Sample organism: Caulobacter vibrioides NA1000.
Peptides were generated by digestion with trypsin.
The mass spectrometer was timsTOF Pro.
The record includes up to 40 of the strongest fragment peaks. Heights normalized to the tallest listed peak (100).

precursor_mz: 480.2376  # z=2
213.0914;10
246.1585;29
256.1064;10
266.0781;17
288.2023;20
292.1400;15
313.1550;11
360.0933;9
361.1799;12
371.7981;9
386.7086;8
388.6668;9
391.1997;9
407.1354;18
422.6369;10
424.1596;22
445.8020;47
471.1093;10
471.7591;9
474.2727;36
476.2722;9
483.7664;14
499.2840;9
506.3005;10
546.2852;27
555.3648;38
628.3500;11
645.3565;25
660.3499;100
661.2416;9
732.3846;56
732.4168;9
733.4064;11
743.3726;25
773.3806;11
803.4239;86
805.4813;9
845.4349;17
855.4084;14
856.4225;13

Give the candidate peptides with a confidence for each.
NGQWLDAR
Assignment confidence: 0.99

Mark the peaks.
246.1585 -> y2; 474.2727 -> y4; 660.3499 -> y5; 845.4349 -> y7